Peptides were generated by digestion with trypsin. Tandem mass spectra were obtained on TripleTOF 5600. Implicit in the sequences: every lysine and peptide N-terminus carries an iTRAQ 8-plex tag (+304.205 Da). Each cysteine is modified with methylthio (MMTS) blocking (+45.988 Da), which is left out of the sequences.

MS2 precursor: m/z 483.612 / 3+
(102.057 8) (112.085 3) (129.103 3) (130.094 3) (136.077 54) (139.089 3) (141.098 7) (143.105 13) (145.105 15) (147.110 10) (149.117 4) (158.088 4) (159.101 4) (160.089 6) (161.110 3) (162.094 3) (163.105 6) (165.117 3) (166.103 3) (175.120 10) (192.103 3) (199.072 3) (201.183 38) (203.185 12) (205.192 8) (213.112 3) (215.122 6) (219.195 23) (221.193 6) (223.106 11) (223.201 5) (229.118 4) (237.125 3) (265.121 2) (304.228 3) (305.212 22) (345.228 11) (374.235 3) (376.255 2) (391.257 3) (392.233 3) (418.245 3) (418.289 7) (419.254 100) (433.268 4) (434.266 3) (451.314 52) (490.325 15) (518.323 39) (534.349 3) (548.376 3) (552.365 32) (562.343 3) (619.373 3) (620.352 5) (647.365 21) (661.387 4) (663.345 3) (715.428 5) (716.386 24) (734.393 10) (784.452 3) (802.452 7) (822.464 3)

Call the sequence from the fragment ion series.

At charge 3+, a precursor m/z of 483.612 gives a neutral mass of 1447.814 Da.

y series read C-terminus first; origin at water plus a proton (19.018):
y1 451.314: +432.296 = K(+304.21)
y2 552.365: +101.051 = T
y3 715.428: +163.063 = Y
y4 802.452: +87.024 = S
Last y -> MH+ (whole peptide): 646.37 = a gap that could be R + W, after taking off the terminal +304.21

b ladder from the N-terminus, baseline proton = 1.007:
b1 419.254: +418.247 = N with the terminal +304.21
b2 518.323: +99.069 = V
b3 647.365: +129.042 = E
b4 734.393: +87.028 = S
End of the b ladder to MH+ - H2O: 696.42 = a gap that this step does not resolve

For the matched peptide, NVESYTK, the calculated mass is 1447.813 Da.

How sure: 0.99
Annotated peaks:
| m/z | ion |
|---|---|
| 136.077 | imm Y |
| 229.118 | int. VE |
| 305.212 | cleaved tag |
| 391.257 | a1 |
| 419.254 | b1 |
| 451.314 | y1 |
| 490.325 | a2 |
| 518.323 | b2 |
| 534.349 | y2-H2O |
| 552.365 | y2 |
| 619.373 | a3 |
| 647.365 | b3 |
| 715.428 | y3 |
| 716.386 | b4-H2O |
| 734.393 | b4 |
| 784.452 | y4-H2O |
| 802.452 | y4 |